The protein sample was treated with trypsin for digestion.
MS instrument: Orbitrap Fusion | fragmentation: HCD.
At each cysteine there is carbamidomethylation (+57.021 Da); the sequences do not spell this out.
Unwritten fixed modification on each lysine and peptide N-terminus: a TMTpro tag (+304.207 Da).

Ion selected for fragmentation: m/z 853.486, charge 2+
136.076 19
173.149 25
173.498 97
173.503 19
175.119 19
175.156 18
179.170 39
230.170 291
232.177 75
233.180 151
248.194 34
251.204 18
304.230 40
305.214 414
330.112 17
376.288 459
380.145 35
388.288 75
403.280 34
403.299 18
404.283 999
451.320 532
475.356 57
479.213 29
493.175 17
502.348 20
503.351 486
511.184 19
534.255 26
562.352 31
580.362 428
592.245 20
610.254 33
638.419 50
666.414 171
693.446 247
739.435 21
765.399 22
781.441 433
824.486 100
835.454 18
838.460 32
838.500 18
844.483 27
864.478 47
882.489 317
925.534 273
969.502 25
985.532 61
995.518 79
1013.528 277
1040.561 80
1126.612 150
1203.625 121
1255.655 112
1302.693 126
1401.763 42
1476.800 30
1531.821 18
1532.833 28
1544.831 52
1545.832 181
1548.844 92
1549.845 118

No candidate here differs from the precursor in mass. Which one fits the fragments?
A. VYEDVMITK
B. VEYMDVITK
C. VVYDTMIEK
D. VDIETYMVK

Answer: C (VVYDTMIEK).

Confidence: 99%
Peaks accounted for: 404.283: b_1; 451.320: y_1; 503.351: b_2; 376.288: a_1; 781.441: b_4; 580.362: y_2; 305.214: whole tag; 882.489: b_5; 1013.528: b_6; 925.534: y_5; 693.446: y_3; 666.414: b_3; 1126.612: b_7; 1302.693: y_8; 1203.625: y_7; 1255.655: b_8; 824.486: y_4; 1040.561: y_6; 995.518: b_6-H2O; 985.532: a_6; 475.356: a_2; 638.419: a_3; 864.478: b_5-H2O; 380.145: int YDT; 562.352: y_2-H2O; 479.213: int VYDT; 844.483: prec-H2O++; 136.076: Y immonium; 511.184: int YDTM